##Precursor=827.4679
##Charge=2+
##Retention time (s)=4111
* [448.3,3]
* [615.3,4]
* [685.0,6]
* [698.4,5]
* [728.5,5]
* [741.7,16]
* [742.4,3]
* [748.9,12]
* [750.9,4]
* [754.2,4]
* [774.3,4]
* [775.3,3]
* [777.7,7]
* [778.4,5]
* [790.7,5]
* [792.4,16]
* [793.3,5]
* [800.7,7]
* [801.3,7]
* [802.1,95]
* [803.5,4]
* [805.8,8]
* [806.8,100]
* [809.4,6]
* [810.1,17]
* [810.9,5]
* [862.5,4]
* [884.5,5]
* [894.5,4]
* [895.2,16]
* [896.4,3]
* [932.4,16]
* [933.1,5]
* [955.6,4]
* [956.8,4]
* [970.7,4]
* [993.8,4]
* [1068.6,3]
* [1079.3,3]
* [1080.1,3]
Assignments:
615.3,y5
685.0,y13^2
728.5,y6
741.7,y14^2
742.4,a7
809.4,b8-H2O
884.5,y8
955.6,y9
1068.6,y10
Rank 1: (+57.02)-DLGQDLAGVIAIQRK, probability 0.35
Precursor neutral mass: 1652.921 Da

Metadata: Peptides were generated by digestion with trypsin. Which fragmentation method? CID. MS2 resolution: low (0.5 m/z tolerance).